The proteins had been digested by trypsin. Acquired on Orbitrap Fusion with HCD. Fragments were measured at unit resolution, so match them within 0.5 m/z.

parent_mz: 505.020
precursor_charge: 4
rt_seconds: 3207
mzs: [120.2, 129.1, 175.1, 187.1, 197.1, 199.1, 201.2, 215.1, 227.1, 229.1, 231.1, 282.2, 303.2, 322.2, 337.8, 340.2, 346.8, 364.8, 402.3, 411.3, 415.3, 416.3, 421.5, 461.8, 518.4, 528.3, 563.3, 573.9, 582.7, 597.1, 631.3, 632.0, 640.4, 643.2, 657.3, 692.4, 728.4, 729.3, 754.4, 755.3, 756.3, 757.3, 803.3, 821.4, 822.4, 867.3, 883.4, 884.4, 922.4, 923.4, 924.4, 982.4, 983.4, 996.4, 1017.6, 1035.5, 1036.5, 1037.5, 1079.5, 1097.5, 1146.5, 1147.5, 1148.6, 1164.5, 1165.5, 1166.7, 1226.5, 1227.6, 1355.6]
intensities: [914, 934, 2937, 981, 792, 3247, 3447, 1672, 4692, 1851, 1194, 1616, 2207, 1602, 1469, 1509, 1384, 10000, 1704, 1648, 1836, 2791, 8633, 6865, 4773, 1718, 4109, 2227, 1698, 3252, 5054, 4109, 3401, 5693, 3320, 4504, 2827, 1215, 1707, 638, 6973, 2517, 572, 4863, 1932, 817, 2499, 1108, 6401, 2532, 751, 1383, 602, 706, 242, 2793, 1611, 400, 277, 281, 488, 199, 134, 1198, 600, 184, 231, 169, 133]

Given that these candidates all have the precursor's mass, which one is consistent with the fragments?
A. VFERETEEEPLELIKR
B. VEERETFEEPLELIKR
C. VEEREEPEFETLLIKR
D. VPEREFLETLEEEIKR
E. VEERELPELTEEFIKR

Option E, VEERELPELTEEFIKR. Match counts for b and y ions: 6 for A, 9 for B, 12 for C, 13 for D and 25 for E.

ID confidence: 99%
Fragment annotation: 175.1 [y1], 303.2 [y2], 416.3 [y3], 563.3 [y4], 282.2 [y4++], 692.4 [y5], 346.8 [y5++], 821.4 [y6], 411.3 [y6++], 922.4 [y7], 461.8 [y7++], 1035.5 [y8], 518.4 [y8++], 1164.5 [y9], 582.7 [y9++], 631.3 [y10++], 421.5 [y10+++], 597.1 [y14+++], 640.4 [y15+++], 229.1 [b2], 643.2 [b5], 322.2 [b5++], 756.3 [b6], 982.4 [b8], 803.3 [y6-H2O], 1017.6 [y8-H2O], 1146.5 [y9-H2O], 573.9 [y9-H2O++], 201.2 [a2], 757.3 [b6 M+1], 822.4 [y6 M+1], 923.4 [y7 M+1], 983.4 [b8 M+1], 1036.5 [y8 M+1], 1147.5 [y9-H2O M+1], 1165.5 [y9 M+1]